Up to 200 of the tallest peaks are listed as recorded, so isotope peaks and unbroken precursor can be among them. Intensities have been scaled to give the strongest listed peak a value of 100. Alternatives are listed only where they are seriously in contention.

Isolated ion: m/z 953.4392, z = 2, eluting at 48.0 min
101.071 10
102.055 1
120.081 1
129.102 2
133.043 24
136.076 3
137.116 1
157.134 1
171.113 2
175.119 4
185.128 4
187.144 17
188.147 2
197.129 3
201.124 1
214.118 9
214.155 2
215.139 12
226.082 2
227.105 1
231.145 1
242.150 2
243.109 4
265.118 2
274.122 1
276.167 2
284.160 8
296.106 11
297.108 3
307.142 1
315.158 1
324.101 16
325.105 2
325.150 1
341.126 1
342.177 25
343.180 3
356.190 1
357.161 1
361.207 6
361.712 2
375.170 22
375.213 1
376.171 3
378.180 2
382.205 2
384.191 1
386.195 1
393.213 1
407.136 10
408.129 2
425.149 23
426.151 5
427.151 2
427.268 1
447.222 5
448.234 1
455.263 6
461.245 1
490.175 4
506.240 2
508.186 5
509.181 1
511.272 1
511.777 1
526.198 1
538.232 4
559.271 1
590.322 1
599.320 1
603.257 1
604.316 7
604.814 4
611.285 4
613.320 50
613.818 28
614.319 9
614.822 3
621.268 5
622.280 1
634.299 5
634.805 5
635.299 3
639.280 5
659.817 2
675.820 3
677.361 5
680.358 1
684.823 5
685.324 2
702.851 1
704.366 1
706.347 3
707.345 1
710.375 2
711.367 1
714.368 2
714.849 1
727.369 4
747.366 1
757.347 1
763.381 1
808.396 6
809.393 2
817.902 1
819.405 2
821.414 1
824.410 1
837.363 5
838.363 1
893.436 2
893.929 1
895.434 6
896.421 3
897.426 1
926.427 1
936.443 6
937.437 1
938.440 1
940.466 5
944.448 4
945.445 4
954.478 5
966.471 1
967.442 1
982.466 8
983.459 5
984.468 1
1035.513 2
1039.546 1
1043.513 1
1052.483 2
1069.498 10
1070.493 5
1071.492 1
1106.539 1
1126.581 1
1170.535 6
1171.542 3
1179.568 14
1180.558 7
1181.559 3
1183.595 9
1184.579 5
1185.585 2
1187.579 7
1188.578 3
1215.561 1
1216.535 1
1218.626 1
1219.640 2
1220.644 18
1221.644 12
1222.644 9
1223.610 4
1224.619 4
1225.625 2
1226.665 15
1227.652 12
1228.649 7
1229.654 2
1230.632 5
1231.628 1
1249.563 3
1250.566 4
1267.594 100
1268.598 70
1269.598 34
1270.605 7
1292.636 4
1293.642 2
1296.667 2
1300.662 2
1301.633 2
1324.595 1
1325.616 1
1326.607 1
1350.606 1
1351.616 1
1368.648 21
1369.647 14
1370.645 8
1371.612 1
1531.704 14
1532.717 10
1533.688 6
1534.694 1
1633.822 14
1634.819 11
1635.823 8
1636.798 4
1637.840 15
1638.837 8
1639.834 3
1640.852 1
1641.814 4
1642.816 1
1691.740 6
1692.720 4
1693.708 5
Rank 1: TIC(+57.02)YTPTSSSMSSNLTR
How sure: 99%
Formula: C77H128N22O30S2; Precursor error: +1.6 ppm; Species: Homo sapiens; Stretches of unproven order: T1-I2, S13-L15
Matched peaks: 1267.594 is y12, 1268.598 is y12 isotope, 1269.598 is y12 2nd isotope, 133.043 is C(cam) immonium, 425.149 is internal C(+57.02)YT, 375.170 is b3, 1368.648 is y13, 187.144 is a2, 1531.704 is y14, 1369.647 is y13 isotope, 215.139 is b2, 407.136 is internal C(+57.02)YT-H2O, 1532.717 is y14 isotope, 1069.498 is y10, 1370.645 is y13 2nd isotope, 982.466 is y9, 1270.605 is y12 3rd isotope, 1170.535 is y11, 1691.740 is y15, 895.434 is y8, 808.396 is y7, 634.805 is y12++ isotope, 634.299 is y12++, 677.361 is y6, 639.280 is b5, 1070.493 is y10 isotope, 684.823 is y13++, 426.151 is internal C(+57.02)YT isotope, 621.268 is b5-H2O, 837.363 is y15-H2O++, 175.119 is y1, 538.232 is b4, 1250.566 is y12-NH3, 611.285 is a5, 1171.542 is y11 isotope, 675.820 is y13-H2O++, 376.171 is b3 isotope, 136.076 is Y immonium, 197.129 is b2-H2O, 427.151 is internal C(+57.02)YT 2nd isotope, 685.324 is y13++ isotope, 809.393 is y7 isotope, 1052.483 is y10-NH3, 188.147 is a2 isotope, 276.167 is y2, 1351.616 is y13-NH3, 1071.492 is y10 2nd isotope, 590.322 is y5, 757.347 is y14-H2O++, 357.161 is b3-H2O

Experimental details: The sample comes from Homo sapiens. Sample details: extract: whole proteome; method: triplex SILAC (light/medium/heavy), basic reversed-phase fractionation, Q Exactive; silac mix: light lenalidomide 1 uM, medium lenalidomide 10 uM, heavy DMSO; fraction: 04. Digestion of the proteins employed trypsin. The fragmentation method was HCD.